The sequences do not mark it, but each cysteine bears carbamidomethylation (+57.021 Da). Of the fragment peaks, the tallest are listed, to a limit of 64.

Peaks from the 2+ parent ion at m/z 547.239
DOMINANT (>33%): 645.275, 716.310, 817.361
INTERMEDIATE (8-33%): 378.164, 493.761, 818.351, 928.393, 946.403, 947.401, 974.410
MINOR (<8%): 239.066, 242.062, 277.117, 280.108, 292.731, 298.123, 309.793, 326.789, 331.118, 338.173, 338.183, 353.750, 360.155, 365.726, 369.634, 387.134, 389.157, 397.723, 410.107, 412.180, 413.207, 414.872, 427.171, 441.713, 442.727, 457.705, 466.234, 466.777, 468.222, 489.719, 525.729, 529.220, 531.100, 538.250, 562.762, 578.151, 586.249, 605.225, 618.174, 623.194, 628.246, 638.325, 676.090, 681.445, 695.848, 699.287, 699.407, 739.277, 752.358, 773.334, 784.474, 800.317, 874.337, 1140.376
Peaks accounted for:
y2 338.183
y4 645.275
y5 716.310
y6 817.361
y7 946.403
b2 277.117
b3 378.164
y3-NH3 468.222
y4-NH3 628.246
y5-NH3 699.287
y7-H2O 928.393
b3-H2O 360.155
Candidates: {"FETACFYR": "99%"}
Modified residues: only the fixed ones
Molecular formula: C50H68N12O14S
Explained intensity: 51%
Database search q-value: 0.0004
Protein: Glyoxalase domain-containing protein 4 (GLOD4, A0AAF6DM94)
Position in protein: 17-24
Taxon: Bos taurus
Residues whose order the peaks leave open: C5-F6, Y7-R8

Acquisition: Taxon: Bos taurus. Recorded for this sample: strain: Holstein (donor dams); material: pooled embryos; setting: developed in vivo; time: blastocyst. Proteins were subjected to digestion with trypsin. Spectra from timsTOF Pro.